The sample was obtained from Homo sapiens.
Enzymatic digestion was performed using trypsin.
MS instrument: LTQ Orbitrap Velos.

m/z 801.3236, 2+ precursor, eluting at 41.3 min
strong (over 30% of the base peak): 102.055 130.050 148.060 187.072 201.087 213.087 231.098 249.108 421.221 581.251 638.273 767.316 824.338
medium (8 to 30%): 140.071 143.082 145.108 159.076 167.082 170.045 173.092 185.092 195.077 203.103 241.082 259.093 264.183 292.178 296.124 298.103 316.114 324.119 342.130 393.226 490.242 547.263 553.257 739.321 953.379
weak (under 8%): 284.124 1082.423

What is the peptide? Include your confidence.
(+144.10)-FEC(+57.02)GEGEEAAETE [very strong]

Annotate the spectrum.
| m/z | ion |
|---|---|
| 102.055 | imm. E |
| 130.050 | y1-H2O |
| 143.082 | int(AA) |
| 145.108 | intact tag |
| 148.060 | y1 |
| 159.076 | int(GE-CO) |
| 173.092 | int(EA-CO) |
| 187.072 | int(GE) |
| 201.087 | int(EA) |
| 231.098 | y2-H2O |
| 241.082 | int(EE-H2O) |
| 249.108 | y2 |
| 259.093 | int(EE) |
| 264.183 | a1 |
| 292.178 | b1 |
| 298.103 | int(EGE-H2O) |
| 316.114 | int(EGE) |
| 393.226 | a2 |
| 421.221 | b2 |
| 553.257 | a3 |
| 581.251 | b3 |
| 638.273 | b4 |
| 739.321 | a5 |
| 767.316 | b5 |
| 824.338 | b6 |
| 953.379 | b7 |
| 1082.423 | b8 |

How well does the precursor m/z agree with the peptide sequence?
Calculation gives m/z 801.3233, hence an error of +0.4 ppm.

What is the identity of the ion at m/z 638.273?
That's b4 at m/z 638.273, in other words the first 4 residues (FECG), charge 1+.

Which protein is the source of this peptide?
Elongation factor Ts, mitochondrial (TSFM, P43897), residues 313 to 325.